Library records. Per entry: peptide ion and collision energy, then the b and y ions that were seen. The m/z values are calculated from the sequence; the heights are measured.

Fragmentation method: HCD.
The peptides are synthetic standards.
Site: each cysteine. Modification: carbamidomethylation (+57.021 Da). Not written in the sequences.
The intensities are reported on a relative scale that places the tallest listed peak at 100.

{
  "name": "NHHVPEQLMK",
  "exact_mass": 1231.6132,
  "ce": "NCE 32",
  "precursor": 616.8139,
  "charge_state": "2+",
  "ions": [[252.109,100,"b2"],[745.391,98,"y6"],[981.519,44,"y8"],[488.236,36,"b4"],[844.460,32,"y7"],[389.168,31,"b3"],[421.699,23,"b7^2"],[147.113,21,"y1"],[278.153,18,"y2"],[478.241,13,"b8^2"],[491.263,13,"y8^2"],[559.792,13,"y9^2"],[519.296,8,"y4"],[391.237,7,"y3"],[842.390,7,"b7"],[955.474,6,"b8"],[1086.515,4,"b9"]]
}

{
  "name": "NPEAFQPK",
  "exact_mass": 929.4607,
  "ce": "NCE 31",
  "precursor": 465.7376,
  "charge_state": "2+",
  "ions": [[244.166,100,"y2"],[408.716,69,"y7^2"],[590.330,59,"y5"],[719.372,41,"y6"],[519.293,28,"y4"],[212.103,15,"b2"],[372.224,14,"y3"],[147.113,10,"y1"],[341.146,7,"b3"],[816.425,6,"y7"],[412.183,2,"b4"]]
}

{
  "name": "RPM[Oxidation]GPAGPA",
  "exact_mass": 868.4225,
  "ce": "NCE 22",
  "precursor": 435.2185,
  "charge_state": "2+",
  "ions": [[683.329,100,"b7"],[187.108,57,"y2"],[626.308,36,"b6"],[244.129,26,"y3"],[390.695,12,"b8^2"],[342.168,8,"b7^2"],[254.161,6,"b2"],[412.219,4,"y5"],[616.276,4,"y7"],[401.197,3,"b3"],[458.218,2,"b4"],[469.241,2,"y6"]]
}

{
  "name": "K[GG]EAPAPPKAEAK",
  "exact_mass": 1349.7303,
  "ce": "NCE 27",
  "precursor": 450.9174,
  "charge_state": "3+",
  "ions": [[611.315,100,"b5"],[370.719,91,"y7^2"],[643.377,88,"y6"],[490.282,46,"y10^2"],[218.150,41,"y2"],[740.430,40,"y7"],[443.225,33,"b3"],[454.764,23,"y9^2"],[567.301,20,"b10^2"],[554.803,15,"y11^2"],[372.188,11,"b2"],[546.325,11,"y5"],[147.113,9,"y1"],[418.230,9,"y4"],[270.642,8,"b4^2"],[908.520,8,"y9"],[540.278,6,"b4"],[811.467,6,"y8"],[602.820,5,"b11^2"],[322.192,4,"y6^2"],[708.367,4,"b6"],[354.687,3,"b6^2"],[406.237,3,"y8^2"],[502.780,3,"b9^2"],[979.557,3,"y10"],[306.161,2,"b5^2"],[347.193,2,"y3"],[1108.600,2,"y11"]]
}

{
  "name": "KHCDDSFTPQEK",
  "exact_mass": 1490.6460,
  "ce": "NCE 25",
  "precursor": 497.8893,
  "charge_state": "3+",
  "ions": [[501.267,100,"y4"],[602.314,44,"y5"],[496.201,29,"b8^2"],[445.677,20,"b7^2"],[251.137,16,"y4^2"],[743.278,16,"b6"],[328.626,15,"b5^2"],[372.142,14,"b6^2"],[749.383,13,"y6"],[890.346,13,"b7"],[301.661,11,"y5^2"],[836.415,7,"y7"],[656.246,6,"b5"],[673.278,5,"b11^2"],[991.394,5,"b8"],[276.155,4,"y2"],[271.113,3,"b4^2"],[375.195,3,"y6^2"],[404.214,3,"y3"],[541.219,3,"b4"],[147.113,2,"y1"],[266.161,2,"b2"],[613.753,2,"y10^2"],[951.442,2,"y8"],[426.192,1,"b3"],[608.756,1,"b10^2"]]
}

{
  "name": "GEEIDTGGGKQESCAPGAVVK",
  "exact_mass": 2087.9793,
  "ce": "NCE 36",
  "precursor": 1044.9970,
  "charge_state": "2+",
  "ions": [[187.071,100,"b2"],[570.361,98,"y6"],[316.114,85,"b3"],[246.181,42,"y2"],[147.113,35,"y1"],[345.250,23,"y3"],[888.461,16,"y9"],[1017.503,16,"y10"],[641.398,13,"y7"],[1444.721,11,"y15"],[1519.633,11,"b15"],[473.308,10,"y5"],[1201.533,10,"b12"],[645.273,9,"b6"],[1145.562,9,"y11"],[416.287,8,"y4"],[1072.491,8,"b11"],[1273.657,8,"y12"],[1330.678,8,"y13"],[429.198,7,"b4"],[544.225,6,"b5"],[1660.796,6,"y17"],[1288.565,5,"b13"],[1387.700,5,"y14"],[694.354,4,"y14^2"],[702.294,4,"b7"],[760.320,4,"b15^2"],[801.429,4,"y8"],[830.902,4,"y17^2"]]
}

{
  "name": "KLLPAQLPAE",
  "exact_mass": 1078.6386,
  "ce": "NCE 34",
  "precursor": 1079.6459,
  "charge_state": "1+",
  "ions": [[764.503,100,"b7"],[651.419,54,"b6"],[316.150,36,"y3"],[725.383,31,"y7"],[355.270,27,"b3"],[429.234,14,"y4"],[148.060,8,"y1"],[838.467,6,"y8"],[452.323,5,"b4"],[861.556,4,"b8"],[932.593,4,"b9"],[219.098,3,"y2"],[242.186,3,"b2"]]
}

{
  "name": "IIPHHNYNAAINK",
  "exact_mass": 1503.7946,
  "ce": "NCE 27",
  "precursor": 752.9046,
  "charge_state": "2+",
  "ions": [[639.821,100,"y11^2"],[1044.522,9,"y9"],[261.156,7,"y2"],[1278.634,6,"y11"],[591.294,5,"y10^2"],[696.363,4,"y12^2"],[907.463,4,"y8"],[522.765,3,"y9^2"],[566.288,3,"b10^2"],[1244.653,3,"b11"],[227.175,2,"b2"],[374.240,2,"y3"],[530.770,2,"b9^2"],[1131.569,2,"b10"],[1181.581,2,"y10"],[461.287,1,"b4"],[598.346,1,"b5"],[622.830,1,"b11^2"],[793.420,1,"y7"]]
}

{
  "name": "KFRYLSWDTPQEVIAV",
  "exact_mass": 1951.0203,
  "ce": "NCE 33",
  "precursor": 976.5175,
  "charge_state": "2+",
  "ions": [[776.383,100,"b12^2"],[711.862,66,"b11^2"],[599.306,54,"b9^2"],[189.123,36,"y2"],[548.782,33,"b8^2"],[647.833,31,"b10^2"],[825.917,31,"b13^2"],[708.419,30,"b5"],[981.531,22,"b7"],[432.272,19,"b3"],[795.451,15,"b6"],[118.086,14,"y1"],[595.335,12,"b4"],[302.207,5,"y3"]]
}

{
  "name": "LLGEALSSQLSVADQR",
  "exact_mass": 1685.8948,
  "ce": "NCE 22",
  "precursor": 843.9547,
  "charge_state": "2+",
  "ions": [[1090.549,100,"y10"],[675.342,68,"y6"],[489.242,61,"y4"],[1003.517,50,"y9"],[597.361,43,"b6"],[1203.633,41,"y11"],[788.426,36,"y7"],[730.871,33,"y14^2"],[303.178,32,"y2"],[1012.567,31,"b10"],[484.277,30,"b5"],[1274.670,27,"y12"],[916.485,25,"y8"],[418.204,24,"y3"],[588.310,22,"y5"],[899.483,21,"b9"],[1460.734,16,"y14"],[413.239,15,"b4"],[684.393,15,"b7"],[227.175,12,"b2"],[1198.668,12,"b12"],[1269.705,12,"b13"],[1384.732,11,"b14"],[1099.599,10,"b11"],[787.413,9,"y15^2"],[175.119,7,"y1"],[771.425,6,"b8"],[284.197,5,"b3"],[637.839,4,"y12^2"],[702.360,3,"y13^2"],[1512.790,3,"b15"],[602.320,1,"y11^2"],[1403.713,1,"y13"]]
}

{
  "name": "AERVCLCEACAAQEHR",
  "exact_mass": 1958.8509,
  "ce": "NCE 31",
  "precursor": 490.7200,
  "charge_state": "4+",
  "ions": [[616.287,100,"b5"],[711.353,75,"y6"],[640.316,72,"y5"],[729.371,57,"b6"],[569.279,56,"y4"],[436.196,47,"y7^2"],[471.714,43,"y8^2"],[871.384,40,"y7"],[312.178,38,"y2"],[536.235,38,"y9^2"],[441.220,35,"y3"],[308.647,30,"b5^2"],[942.421,30,"y8"],[175.119,26,"y1"],[456.257,20,"b4"],[356.180,17,"y6^2"],[357.188,16,"b3"],[889.402,14,"b7"],[365.189,11,"b6^2"],[201.087,10,"b2"],[320.662,10,"y5^2"],[545.244,9,"b9^2"],[672.793,9,"y11^2"],[445.205,8,"b7^2"],[509.726,8,"b8^2"],[587.264,8,"y14^3"],[630.279,8,"y15^3"],[1018.444,7,"b8"],[1071.464,6,"y9"],[285.143,5,"y4^2"],[411.170,5,"y10^3"],[1089.482,2,"b9"],[156.593,1,"y2^2"],[179.098,1,"b3^2"],[314.812,1,"y8^3"],[625.260,1,"b10^2"]]
}

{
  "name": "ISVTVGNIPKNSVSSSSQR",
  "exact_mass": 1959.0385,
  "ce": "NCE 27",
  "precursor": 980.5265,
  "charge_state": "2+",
  "ions": [[1176.597,100,"y11"],[1460.745,21,"y14"],[784.456,17,"b8"],[830.934,17,"y16^2"],[730.876,12,"y14^2"],[401.239,8,"b4"],[651.306,8,"y6"],[671.372,8,"b7"],[780.410,8,"y15^2"],[837.406,8,"y8"],[880.469,8,"y17^2"],[951.449,8,"y9"],[1289.681,8,"y12"],[923.984,4,"y18^2"]]
}

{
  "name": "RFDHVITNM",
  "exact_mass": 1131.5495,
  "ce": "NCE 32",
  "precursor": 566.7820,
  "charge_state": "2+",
  "ions": [[556.263,100,"b4"],[655.331,85,"b5"],[328.169,64,"b5^2"],[768.415,40,"b6"],[419.204,38,"b3"],[278.635,34,"b4^2"],[384.711,28,"b6^2"],[264.101,23,"y2"],[435.235,12,"b7^2"],[150.058,11,"y1"],[365.149,11,"y3"],[492.257,10,"b8^2"],[869.463,9,"b7"],[983.506,5,"b8"],[304.177,1,"b2"]]
}